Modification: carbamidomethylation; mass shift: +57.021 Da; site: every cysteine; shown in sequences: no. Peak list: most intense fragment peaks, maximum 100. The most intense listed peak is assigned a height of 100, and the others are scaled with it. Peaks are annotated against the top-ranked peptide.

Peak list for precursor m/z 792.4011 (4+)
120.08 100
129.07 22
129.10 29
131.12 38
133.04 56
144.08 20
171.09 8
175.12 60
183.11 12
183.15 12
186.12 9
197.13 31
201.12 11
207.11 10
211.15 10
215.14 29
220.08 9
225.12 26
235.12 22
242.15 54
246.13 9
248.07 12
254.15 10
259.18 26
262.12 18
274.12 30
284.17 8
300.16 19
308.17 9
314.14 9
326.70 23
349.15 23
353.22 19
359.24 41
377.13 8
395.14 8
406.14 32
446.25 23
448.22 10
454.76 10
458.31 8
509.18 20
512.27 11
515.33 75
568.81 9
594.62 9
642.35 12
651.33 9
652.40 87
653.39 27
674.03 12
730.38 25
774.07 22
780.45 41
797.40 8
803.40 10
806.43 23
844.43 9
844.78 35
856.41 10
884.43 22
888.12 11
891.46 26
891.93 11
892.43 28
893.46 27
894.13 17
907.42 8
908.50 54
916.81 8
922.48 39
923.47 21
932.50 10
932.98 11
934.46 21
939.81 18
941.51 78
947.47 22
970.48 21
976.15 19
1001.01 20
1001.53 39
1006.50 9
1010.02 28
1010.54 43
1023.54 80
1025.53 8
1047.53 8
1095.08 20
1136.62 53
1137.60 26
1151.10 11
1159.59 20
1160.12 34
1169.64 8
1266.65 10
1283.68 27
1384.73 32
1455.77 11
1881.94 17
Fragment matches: 175.12 (y1); 359.24 (y3); 458.31 (y4); 515.33 (y5); 652.40 (y6); 326.70 (y6++); 780.45 (y7); 908.50 (y8); 454.76 (y8++); 1023.54 (y9); 512.27 (y9++); 1136.62 (y10); 568.81 (y10++); 1283.68 (y11); 642.35 (y11++); 1384.73 (y12); 1455.77 (y13); 941.51 (y17++); 1010.02 (y18++); 1095.08 (y20++); 730.38 (y20+++); 1159.59 (y21++); 806.43 (y22+++); 844.43 (y23+++); 893.46 (y24+++); 922.48 (y25+++); 129.07 (b2); 242.15 (b3); 856.41 (b16++); 891.93 (b17++); 891.46 (y8-NH3); 446.25 (y8-NH3++); 1006.50 (y9-NH3); 1266.65 (y11-NH3); 932.50 (y17-H2O++); 932.98 (y17-NH3++); 1001.01 (y18-H2O++); 1151.10 (y21-NH3++); 220.08 (internal CS-CO); 235.12 (internal HP); 246.13 (internal LC-CO); 248.07 (internal CS); 262.12 (internal FN); 274.12 (internal LC); 300.16 (internal EGL); 308.17 (internal GLH); 314.14 (internal PTD); 349.15 (internal SFN); 377.13 (internal CSF-H2O); 395.14 (internal CSF); 448.22 (internal SFNV); 509.18 (internal CSFN); 120.08 (immonium F); 133.04 (immonium C(cam))
Possible sequences: {"GALCSFNVEGLHPTDLATFLDQQHGVAIR": "almost certain"}
Mods: only the fixed ones; Formula: C139H216N40O43S; Share of listed intensity explained: 63%; Bonds covered: 22 of 28; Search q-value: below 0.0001; Neutral mass: 3165.575 Da; Stretches of unproven order: G1-A2, G10-L11, P13-L16, A27-I28

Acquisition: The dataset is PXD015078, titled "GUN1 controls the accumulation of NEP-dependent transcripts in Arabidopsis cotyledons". Species sampled: Arabidopsis thaliana. Conditions of this sample: strain: Col-0; genotype: wild type; material: seedlings (cotyledons); treatment: none (no lincomycin); time: 6 days after sowing; extract: soluble protein fraction. The digest was prepared with trypsin. Instrument: Q Exactive.